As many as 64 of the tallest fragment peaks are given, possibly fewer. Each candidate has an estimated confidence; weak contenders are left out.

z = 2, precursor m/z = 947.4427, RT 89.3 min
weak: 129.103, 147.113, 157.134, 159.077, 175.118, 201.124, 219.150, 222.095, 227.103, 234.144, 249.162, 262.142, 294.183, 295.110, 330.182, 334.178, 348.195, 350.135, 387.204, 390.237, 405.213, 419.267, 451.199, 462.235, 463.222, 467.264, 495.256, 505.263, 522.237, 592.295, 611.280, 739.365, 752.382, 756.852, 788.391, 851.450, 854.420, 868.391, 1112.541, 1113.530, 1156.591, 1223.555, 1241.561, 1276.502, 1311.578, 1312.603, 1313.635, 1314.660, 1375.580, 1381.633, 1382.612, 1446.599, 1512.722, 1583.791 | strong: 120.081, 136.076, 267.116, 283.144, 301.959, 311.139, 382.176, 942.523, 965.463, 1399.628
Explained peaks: y1 (147.11) | y2 (262.14) | y3 (390.24) | y4 (505.26) | y5 (592.30) | y6 (739.37) | y7 (868.39) | y8 (965.46) | y9 (1112.54) | y10 (1241.56) | y11 (1312.60) | y12 (1399.63) | y13 (1512.72) | y13^2 (756.85) | b2 (311.14) | b3 (382.18) | b4 (495.26) | y1-18 (129.10) | y10-18 (1223.56) | y12-18 (1381.63) | y12-17 (1382.61) | a2 (283.14) | a4 (467.26) | internal SA (159.08) | internal IS (201.12) | internal PE (227.10) | internal YAI (348.20) | internal FSN[+0.9840] (350.14) | imm(F) (120.08) | imm(Y) (136.08)
Candidates:
- FYAISAEFPEFSN[+0.9840]KDK [near certain]
PTMs: deamidation on N13
Calculated mass: 1892.8832 Da
Precursor error: -6.5 ppm
Matched intensity: 67%
Bonds covered: 14 of 15
Neutral mass: 1892.871 Da

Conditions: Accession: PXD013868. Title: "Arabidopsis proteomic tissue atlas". Sample: Arabidopsis thaliana. Experimental condition: strain: Columbia-0; genotype: wild type. The sample was digested using trypsin. For these measurements the instrument was Q Exactive HF and fragmentation was done by HCD.